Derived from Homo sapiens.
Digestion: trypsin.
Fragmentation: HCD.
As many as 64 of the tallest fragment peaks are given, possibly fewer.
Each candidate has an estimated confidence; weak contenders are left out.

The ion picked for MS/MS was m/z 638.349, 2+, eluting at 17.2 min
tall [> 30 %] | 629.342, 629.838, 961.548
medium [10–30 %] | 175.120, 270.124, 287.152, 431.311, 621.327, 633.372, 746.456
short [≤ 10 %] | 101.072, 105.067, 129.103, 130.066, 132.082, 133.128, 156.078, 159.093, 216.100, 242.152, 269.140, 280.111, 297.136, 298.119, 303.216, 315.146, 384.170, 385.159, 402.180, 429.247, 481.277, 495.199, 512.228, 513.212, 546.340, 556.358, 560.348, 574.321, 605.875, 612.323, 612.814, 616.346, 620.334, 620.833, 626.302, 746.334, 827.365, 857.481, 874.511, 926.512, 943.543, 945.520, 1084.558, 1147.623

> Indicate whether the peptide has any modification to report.
No, none to report.

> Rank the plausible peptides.
QWSQLSDKKR
Match probability: 99%

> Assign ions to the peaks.
a1 at 101.072; immonium W at 159.093; y1 at 175.120; int. SQ at 216.100; int. QL at 242.152; a2 at 287.152; b2-H2O at 297.136; b2-NH3 at 298.119; y2 at 303.216; b2 at 315.146; b3-H2O at 384.170; b3 at 402.180; y7-NH3^2+ at 429.247; y3 at 431.311; y8^2+ at 481.277; b4-H2O at 512.228; b4-NH3 at 513.212; y4 at 546.340; y9^2+ at 574.321; y5-NH3 at 616.346; b5-NH3 at 626.302; precursor-H2O^2+ at 629.342; precursor-NH3^2+ at 629.838; y5 at 633.372; y6 at 746.456; y7-NH3 at 857.481; y7 at 874.511; y8-H2O at 943.543; y8 at 961.548; b9-NH3 at 1084.558; y9 at 1147.623

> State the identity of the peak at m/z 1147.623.
Ion y9 is the peak at m/z 1147.623: the last 9 residues (WSQLSDKKR), charge 1+.

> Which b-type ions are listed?
b2 and b3.

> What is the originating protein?
Nucleolar transcription factor 1 (UBTF, P17480), residues 233 to 242.